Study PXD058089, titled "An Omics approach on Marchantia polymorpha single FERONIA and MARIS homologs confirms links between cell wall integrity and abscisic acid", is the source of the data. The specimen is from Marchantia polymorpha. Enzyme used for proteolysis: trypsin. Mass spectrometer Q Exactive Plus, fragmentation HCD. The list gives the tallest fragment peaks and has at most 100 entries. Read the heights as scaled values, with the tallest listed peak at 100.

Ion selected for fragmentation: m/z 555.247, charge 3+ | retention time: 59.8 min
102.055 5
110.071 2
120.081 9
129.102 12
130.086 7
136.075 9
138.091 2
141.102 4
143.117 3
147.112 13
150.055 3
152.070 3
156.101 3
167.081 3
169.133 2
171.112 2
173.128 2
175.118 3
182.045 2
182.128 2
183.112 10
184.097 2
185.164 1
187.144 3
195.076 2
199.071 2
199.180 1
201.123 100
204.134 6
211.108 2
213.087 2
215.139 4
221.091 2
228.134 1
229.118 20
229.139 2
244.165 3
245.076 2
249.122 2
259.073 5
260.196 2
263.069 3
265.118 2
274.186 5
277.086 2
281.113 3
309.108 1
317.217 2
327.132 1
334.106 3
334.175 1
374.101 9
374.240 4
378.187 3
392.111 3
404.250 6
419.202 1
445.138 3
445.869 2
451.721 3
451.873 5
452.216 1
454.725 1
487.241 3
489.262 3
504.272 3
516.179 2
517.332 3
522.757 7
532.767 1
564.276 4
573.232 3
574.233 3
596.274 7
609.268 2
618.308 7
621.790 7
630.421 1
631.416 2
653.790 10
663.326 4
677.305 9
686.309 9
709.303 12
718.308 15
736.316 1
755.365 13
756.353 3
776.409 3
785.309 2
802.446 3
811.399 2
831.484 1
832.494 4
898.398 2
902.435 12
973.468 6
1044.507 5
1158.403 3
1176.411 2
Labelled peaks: 147.112 -> y1+, 260.196 -> y2+, 374.240 -> y3+, 489.262 -> y4+, 618.308 -> y5+, 755.365 -> y6+, 378.187 -> y6++, 902.435 -> y7+, 451.721 -> y7++, 973.468 -> y8+, 487.241 -> y8++, 1044.507 -> y9+, 522.757 -> y9++, 596.274 -> y10++, 653.790 -> y11++, 718.308 -> y12++, 229.118 -> b2+, 129.102 -> y1-H2O+, 130.086 -> y1-NH3+, 564.276 -> y10-CH4SO++, 621.790 -> y11-CH4SO++, 686.309 -> y12-CH4SO++, 709.303 -> y12-H2O++, 211.108 -> b2-H2O+, 201.123 -> a2+, 228.134 -> internal NL, 245.076 -> internal ED, 263.069 -> internal DM(ox), 334.106 -> internal DM(ox)A, 374.101 -> internal EDM(ox)-H2O, 392.111 -> internal EDM(ox), 102.055 -> imm E, 110.071 -> imm H, 120.081 -> imm F
Peptide candidates:
1) DLEDM(ox)AAFHEDNLK (prob. 0.99)
Mods: oxidation on M5
Formula: C70H106N18O27S
Monoisotopic mass: 1662.7196 Da
Share of listed intensity explained: 63%
Bond coverage: 12 of 13
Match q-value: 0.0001
Measured neutral mass: 1662.719 Da
Residues the ladder does not order: D1-L2
Likely interfering peptide: EM(ox)SNLLSLGK (2+), giving 204.134 -> y2+, 277.086 -> b2+, 317.217 -> y3+, 404.250 -> y4+, 517.332 -> y5+, 630.421 -> y6+